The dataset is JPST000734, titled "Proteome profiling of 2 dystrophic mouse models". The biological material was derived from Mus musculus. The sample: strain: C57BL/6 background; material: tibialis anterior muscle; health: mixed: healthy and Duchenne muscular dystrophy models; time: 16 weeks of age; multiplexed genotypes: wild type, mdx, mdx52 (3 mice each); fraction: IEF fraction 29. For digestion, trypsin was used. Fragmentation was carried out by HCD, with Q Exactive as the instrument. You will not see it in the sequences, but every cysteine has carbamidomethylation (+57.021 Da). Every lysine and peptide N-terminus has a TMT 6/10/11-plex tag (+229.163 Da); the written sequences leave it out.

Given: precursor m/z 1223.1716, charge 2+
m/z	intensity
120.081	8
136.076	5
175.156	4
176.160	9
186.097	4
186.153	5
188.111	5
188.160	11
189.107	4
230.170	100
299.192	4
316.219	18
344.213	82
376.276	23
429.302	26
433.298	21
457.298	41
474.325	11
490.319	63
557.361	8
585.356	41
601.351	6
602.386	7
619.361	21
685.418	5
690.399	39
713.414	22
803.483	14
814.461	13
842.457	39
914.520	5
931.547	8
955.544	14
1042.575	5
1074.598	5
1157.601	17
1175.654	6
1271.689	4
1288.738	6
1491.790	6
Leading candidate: NLQQEISDLTE[Methyl]QIAEGGK [90%]
Mods: methylation on E11; Formula: C99[13C]8H179N25[15N]2O37; Explained intensity: 88%; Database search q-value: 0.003; Order not fixed by the main ion series: none
Peak annotations: whole tag = 230.170; a1 = 316.219; b1 = 344.213; y1 = 376.276; a2 = 429.302; y2 = 433.298; b2 = 457.298; y3 = 490.319; a3 = 557.361; b3 = 585.356; y4-H2O = 601.351; y4 = 619.361; a4 = 685.418; y5 = 690.399; b4 = 713.414; y6 = 803.483; a5 = 814.461; b5 = 842.457; y7-NH3 = 914.520; y7 = 931.547; b6 = 955.544; b7 = 1042.575; y8 = 1074.598; b8 = 1157.601; y9 = 1175.654; y10 = 1288.738